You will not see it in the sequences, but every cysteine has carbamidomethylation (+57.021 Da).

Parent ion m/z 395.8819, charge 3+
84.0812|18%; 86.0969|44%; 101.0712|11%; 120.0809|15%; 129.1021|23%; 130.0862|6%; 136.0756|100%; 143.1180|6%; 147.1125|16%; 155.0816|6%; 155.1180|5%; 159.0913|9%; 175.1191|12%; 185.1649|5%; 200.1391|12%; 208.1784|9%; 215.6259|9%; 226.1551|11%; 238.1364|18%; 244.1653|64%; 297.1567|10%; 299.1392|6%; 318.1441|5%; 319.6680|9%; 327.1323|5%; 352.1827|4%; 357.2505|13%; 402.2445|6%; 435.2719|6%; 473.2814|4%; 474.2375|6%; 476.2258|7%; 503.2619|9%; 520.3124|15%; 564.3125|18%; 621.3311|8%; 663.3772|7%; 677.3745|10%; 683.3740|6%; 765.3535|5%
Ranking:
1. GKGPYYYLPK: 0.99
Formula: C59H84N12O14
Precursor error: +0.7 ppm
Share of listed intensity explained: 62%
Cleavages seen: 5 of 9
Protein: Malate synthase (RAM_09695, A0A9R0NTN0)
Residues: 201-210
Organism: Amycolatopsis mediterranei
Measured neutral mass: 1184.624 Da
Order not fixed by the main ion series: G1-Y5
Interpreted peaks:
84.0812|18% imm(K-NH3); 86.0969|44% imm(L/I); 101.0712|11% unknown; 120.0809|15% unknown; 129.1021|23% y(1)-H2O+; 130.0862|6% y(1)-NH3+; 136.0756|100% imm(Y); 143.1180|6% unknown; 147.1125|16% y(1)+; 155.0816|6% internal-GP; 155.1180|5% unknown; 159.0913|9% unknown; 175.1191|12% unknown; 185.1649|5% unknown; 200.1391|12% unknown; 208.1784|9% unknown; 215.6259|9% unknown; 226.1551|11% y(2)-H2O+; 238.1364|18% unknown; 244.1653|64% y(2)+; 297.1567|10% unknown; 299.1392|6% internal-YY-CO; 318.1441|5% internal-GPY; 319.6680|9% unknown; 327.1323|5% internal-YY; 352.1827|4% unknown; 357.2505|13% y(3)+; 402.2445|6% unknown; 435.2719|6% unknown; 473.2814|4% unknown; 474.2375|6% unknown; 476.2258|7% unknown; 503.2619|9% b(5)+; 520.3124|15% y(4)+; 564.3125|18% unknown; 621.3311|8% unknown; 663.3772|7% unknown; 677.3745|10% unknown; 683.3740|6% y(5)+; 765.3535|5% unknown

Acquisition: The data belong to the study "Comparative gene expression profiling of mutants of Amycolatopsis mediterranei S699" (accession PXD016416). Taxonomy: Amycolatopsis mediterranei S699. Conditions of this sample: material: cells. Protein cleavage by trypsin. Data were collected on Q Exactive.